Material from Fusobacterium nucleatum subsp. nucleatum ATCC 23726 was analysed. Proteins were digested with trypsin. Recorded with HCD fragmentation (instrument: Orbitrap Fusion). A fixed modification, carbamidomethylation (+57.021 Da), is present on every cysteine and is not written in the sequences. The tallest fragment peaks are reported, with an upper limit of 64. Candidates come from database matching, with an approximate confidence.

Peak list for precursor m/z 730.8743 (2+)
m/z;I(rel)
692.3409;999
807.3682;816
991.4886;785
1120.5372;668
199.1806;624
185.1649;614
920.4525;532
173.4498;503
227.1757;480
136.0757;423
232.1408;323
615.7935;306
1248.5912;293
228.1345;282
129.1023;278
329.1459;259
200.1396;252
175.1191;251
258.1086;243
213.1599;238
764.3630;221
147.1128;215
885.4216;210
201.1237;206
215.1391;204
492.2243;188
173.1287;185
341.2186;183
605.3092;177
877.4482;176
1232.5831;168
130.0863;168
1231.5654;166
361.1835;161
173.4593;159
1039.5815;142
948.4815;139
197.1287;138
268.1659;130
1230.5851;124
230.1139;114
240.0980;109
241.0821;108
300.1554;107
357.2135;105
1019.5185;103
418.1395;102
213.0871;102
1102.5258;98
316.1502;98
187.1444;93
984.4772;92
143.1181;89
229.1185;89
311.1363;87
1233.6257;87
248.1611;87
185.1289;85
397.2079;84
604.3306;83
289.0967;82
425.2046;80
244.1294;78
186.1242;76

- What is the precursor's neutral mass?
  1459.734 Da; that is (m/z − 1.00728) times 2.

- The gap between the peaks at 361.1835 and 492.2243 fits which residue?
  gap=131.0408; residue=methionine (M); residue mass=131.0405

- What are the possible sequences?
  LVQEALDSLMEGR
Posterior probability: 99%

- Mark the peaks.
  y1 +R 175.1191, y2 +G 232.1408, y3 +E 361.1835, y4 +M 492.2243, y5 +L 605.3092, y6 +S 692.3409, y7 +D 807.3682, y8 +L 920.4525, y9 +A 991.4886, y10 +E 1120.5372, y11 +Q 1248.5912, b2 +LV 213.1599, b3 +Q 341.2186, y10-H2O 1102.5258, y11-H2O 1230.5851, y11-NH3 1231.5654, y11-H2O 2+ 615.7935, a2 185.1649, internal-SL-CO 173.1287, internal-AL 185.1289, internal-VQ-CO 200.1396, internal-SL 201.1237, internal-VQ 228.1345, internal-LD 229.1185, internal-QE-CO 230.1139, internal-QE-H2O 240.0980, internal-QE 258.1086, internal-ALD 300.1554, internal-QEA-H2O 311.1363, internal-LDS 316.1502, internal-QEA 329.1459

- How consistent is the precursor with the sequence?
  That is an error of 0.0 ppm, since the calculated m/z is 730.8743.

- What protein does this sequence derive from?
  ABC transporter, ATP-binding protein (lmrA, D5RAK7), residues 517 to 529.

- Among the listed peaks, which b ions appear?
  b2 and b3.

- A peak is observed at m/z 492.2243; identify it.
  m/z 492.2243: y4, the last 4 residues (MEGR), charge 1+.